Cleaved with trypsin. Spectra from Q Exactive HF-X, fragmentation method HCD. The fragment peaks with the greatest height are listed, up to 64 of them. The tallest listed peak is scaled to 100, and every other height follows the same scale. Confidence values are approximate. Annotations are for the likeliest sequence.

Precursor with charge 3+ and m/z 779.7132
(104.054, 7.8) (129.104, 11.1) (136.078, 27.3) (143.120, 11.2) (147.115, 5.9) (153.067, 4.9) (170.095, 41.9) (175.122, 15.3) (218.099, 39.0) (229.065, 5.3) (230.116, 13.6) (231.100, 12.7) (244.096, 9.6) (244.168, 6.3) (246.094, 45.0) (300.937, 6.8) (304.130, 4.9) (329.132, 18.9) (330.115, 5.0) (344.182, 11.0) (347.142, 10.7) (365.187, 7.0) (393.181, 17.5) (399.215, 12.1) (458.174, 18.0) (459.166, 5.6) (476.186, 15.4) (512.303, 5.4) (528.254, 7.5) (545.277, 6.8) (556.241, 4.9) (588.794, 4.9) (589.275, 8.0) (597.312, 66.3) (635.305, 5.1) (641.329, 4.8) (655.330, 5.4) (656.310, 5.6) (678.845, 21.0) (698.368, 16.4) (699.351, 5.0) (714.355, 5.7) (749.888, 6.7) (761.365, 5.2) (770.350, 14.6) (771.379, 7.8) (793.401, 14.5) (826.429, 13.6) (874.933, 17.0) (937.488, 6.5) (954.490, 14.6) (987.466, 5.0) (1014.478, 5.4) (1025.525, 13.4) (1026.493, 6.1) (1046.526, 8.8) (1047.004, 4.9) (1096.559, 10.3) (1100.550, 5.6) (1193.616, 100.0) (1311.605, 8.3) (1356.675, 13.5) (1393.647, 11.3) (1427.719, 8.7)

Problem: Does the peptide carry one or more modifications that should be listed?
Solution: The answer is no.

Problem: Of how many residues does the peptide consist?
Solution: The peptide has 21 residues.

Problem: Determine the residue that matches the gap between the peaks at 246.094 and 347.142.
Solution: The difference is 101.048, which corresponds to threonine (T), residue mass 101.048.

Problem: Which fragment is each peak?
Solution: 175.122 is y1 +R, 399.215 is y3 +SH, 512.303 is y4 +I, 698.368 is y6 +GE, 826.429 is y7 +Q, 954.490 is y8 +Q, 1025.525 is y9 +A, 1096.559 is y10 +A, 1193.616 is y11 +P, 597.312 is y11++, 1356.675 is y12 +Y, 678.845 is y12++, 1427.719 is y13 +A, 714.355 is y13++, 749.888 is y14++ +A, 793.401 is y15++ +S, 874.933 is y16++ +Y, 1046.526 is y19++ +TEI, 246.094 is b2 +NM, 347.142 is b3 +T, 476.186 is b4 +E, 589.275 is b5 +I, 588.794 is y11-NH3++, 229.065 is b2-NH3, 329.132 is b3-H2O, 330.115 is b3-NH3, 458.174 is b4-H2O, 459.166 is b4-NH3, 218.099 is a2, 230.116 is int SAA, 231.100 is int TE, 393.181 is int YSAA, 104.054 is imm M, 136.078 is imm Y

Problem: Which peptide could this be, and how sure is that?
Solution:
#1 NMTEIYSAAYPAAQQGEISHR, probability 99%